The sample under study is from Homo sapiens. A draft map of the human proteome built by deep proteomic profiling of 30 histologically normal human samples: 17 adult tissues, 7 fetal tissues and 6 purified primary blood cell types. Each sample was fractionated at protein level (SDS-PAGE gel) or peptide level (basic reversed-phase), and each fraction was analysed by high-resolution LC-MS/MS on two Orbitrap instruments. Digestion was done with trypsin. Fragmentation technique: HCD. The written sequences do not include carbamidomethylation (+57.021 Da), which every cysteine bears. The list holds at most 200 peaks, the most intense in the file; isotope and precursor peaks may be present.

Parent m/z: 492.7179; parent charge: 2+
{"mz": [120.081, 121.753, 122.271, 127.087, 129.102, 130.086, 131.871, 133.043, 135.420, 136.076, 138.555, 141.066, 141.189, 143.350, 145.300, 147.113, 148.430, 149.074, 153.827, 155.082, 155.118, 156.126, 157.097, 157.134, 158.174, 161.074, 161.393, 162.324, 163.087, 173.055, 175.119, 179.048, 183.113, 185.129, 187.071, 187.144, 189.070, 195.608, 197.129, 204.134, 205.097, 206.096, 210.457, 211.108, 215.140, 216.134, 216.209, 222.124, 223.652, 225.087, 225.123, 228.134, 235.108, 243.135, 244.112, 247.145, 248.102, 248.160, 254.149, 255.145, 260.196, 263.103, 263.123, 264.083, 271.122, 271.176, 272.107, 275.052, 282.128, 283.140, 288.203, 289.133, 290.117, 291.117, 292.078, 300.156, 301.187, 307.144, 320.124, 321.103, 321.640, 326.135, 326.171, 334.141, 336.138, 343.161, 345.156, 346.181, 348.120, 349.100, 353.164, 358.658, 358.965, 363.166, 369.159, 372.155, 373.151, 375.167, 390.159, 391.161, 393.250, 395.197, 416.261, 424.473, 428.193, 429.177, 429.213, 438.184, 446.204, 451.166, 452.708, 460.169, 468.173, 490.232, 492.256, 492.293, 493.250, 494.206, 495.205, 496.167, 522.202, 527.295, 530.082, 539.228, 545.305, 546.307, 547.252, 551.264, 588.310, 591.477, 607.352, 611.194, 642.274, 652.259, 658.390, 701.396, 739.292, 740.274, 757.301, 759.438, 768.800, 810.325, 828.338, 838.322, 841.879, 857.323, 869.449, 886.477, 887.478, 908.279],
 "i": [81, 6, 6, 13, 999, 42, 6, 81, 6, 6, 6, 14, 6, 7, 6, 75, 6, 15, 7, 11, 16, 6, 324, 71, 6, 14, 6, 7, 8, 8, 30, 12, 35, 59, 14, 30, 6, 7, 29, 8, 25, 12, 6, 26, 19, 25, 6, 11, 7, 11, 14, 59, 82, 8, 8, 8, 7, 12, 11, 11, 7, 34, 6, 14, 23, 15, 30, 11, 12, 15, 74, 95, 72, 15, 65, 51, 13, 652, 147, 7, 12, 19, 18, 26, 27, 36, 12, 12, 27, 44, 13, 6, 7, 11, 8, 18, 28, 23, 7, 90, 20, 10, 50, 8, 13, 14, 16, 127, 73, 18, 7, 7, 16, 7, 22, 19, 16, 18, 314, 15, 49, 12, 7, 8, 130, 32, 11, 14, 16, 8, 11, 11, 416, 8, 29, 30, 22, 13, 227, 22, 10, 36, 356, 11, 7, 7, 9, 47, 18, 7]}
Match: [+43.0058]-IADFGMCK - 0.50; or [+43.0058]-LADFGMCK - 0.50
Neutral mass: 983.421 Da
Fragment annotation (best match):
* 129.102 = a1
* 307.144 = y2
* 642.274 = y5
* 828.338 = y7
* 157.097 = b1
* 495.205 = y4
* 757.301 = y6
* 320.124 = internal DFG
* 438.184 = y3
* 289.133 = y2-18
* 391.161 = internal ADFG
* 235.108 = internal DF-28
* 133.043 = imm(C(cam))
* 120.081 = imm(F)
* 147.113 = y1
* 290.117 = y2-17
* 292.078 = internal MC
* 228.134 = b2
* 349.100 = internal GMC
* 130.086 = y1-17
* 343.161 = b3
* 810.325 = y7-18
* 263.103 = internal DF
* 336.138 = internal FGM
* 334.141 = internal ADF
* 205.097 = internal FG
* 739.292 = y6-18
* 451.166 = internal DFGM
* 496.167 = internal FGMC
* 264.083 = internal MC-28
* 161.074 = internal GM-28
* 187.071 = internal AD
* 740.274 = y6-17
* 321.640 = y5^2+
* 547.252 = b5
* 838.322 = b7
* 490.232 = b4
* 189.070 = internal GM